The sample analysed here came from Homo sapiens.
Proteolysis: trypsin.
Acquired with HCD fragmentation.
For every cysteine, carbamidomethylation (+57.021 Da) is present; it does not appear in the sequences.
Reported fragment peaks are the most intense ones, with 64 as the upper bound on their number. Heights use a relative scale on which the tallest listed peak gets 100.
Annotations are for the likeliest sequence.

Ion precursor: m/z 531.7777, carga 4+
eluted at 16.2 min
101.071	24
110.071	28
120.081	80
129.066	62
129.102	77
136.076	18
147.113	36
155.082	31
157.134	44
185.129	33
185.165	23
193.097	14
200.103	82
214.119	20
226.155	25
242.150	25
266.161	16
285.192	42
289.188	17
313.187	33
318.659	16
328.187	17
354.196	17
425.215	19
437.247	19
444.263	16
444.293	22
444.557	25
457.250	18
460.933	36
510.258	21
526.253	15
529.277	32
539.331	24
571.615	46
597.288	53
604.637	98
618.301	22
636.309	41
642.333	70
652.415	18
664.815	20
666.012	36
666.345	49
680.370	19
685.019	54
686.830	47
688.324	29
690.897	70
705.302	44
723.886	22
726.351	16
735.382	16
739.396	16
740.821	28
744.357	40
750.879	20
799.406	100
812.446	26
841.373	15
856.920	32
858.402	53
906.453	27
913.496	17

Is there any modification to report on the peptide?
None.

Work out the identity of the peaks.
147.113 -> y1 +K, 289.188 -> y3 +AA, 539.331 -> y5 +HL, 652.415 -> y6 +L, 812.446 -> y7 +C, 913.496 -> y8 +T, 457.250 -> y8++, 529.277 -> y10++ +GS, 686.830 -> y13++ +DAE, 750.879 -> y14++ +K, 799.406 -> y15++ +P, 856.920 -> y16++ +D, 571.615 -> y16+++, 906.453 -> y17++ +V, 604.637 -> y17+++, 642.333 -> y18+++ +L, 666.012 -> y19+++ +A, 685.019 -> y20+++ +G, 129.066 -> b2 +AG, 200.103 -> b3 +A, 313.187 -> b4 +L, 129.102 -> y1-H2O, 597.288 -> b13-H2O++, 101.071 -> a2, 285.192 -> a4, 157.134 -> int. AL-CO, 185.129 -> int. AL, 226.155 -> int. PK, 242.150 -> int. GAL, 328.187 -> int. LVD, 110.071 -> immonium H, 666.345 -> y19+++ isotope

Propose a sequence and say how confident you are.
#1 AGALVDPKDAEGSTCLHLAAK, probability 0.99

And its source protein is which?
Histone-lysine N-methyltransferase EHMT1 (EHMT1, Q9H9B1), residues 828 to 848.

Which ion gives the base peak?
The annotation at m/z 799.406 is y15++, which stands for the last 15 residues (PKDAEGSTCLHLAAK), charge 2+.

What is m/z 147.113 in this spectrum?
The annotation at m/z 147.113 is y1, which stands for the last residue (K), charge 1+.